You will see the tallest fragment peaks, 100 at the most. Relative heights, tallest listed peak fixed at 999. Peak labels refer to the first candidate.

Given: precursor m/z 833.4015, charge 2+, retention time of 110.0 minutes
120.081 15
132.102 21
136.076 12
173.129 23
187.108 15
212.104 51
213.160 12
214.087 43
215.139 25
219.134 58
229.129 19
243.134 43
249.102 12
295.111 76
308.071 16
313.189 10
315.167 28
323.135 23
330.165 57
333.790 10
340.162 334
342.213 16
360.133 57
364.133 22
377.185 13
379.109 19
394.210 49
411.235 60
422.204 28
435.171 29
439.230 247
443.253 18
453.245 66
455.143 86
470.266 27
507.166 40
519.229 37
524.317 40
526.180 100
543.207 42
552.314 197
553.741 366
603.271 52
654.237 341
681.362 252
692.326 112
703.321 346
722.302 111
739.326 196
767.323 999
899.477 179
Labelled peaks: 132.102 is y1, 219.134 is y2, 899.477 is y8, 295.111 is b2, 455.143 is b3, 526.180 is b4, 654.237 is b5, 767.323 is b6, 330.165 is y3-H2O, 443.253 is y4-H2O, 703.321 is b6-CH4SO, 739.326 is a6, 313.189 is internal-AQL, 340.162 is internal-PNQ, 360.133 is internal-C(cam)AQ, 379.109 is internal-M(ox)C(cam)A, 439.230 is internal-PNQV, 453.245 is internal-QLPN, 507.166 is internal-M(ox)C(cam)AQ, 552.314 is internal-PNQVL, 681.362 is internal-PNQVLE, 120.081 is Imm-F
First choice: FM(ox)C(cam)AQLPNQVLESI (prob. 99%)
Chemical formula: C72H116N18O23S2
Calculated monoisotopic mass: 1664.7902 Da
Error: -1.1 ppm
Intensity explained: 74%
Protein match: EH domain-containing protein 2 (EHD2, Q9NZN4)
Residues: 136-149
Residues whose order the peaks leave open: F1-M2, P7-E12

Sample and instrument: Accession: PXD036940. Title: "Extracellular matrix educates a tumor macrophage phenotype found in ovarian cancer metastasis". Sample species: Homo sapiens. Sample details: clinical group: ovarian cancer metastasis; extract: ECM enrichment, urea solubilization, trypsin digest. Digestion was done with trypsin. Spectra were acquired on Q Exactive.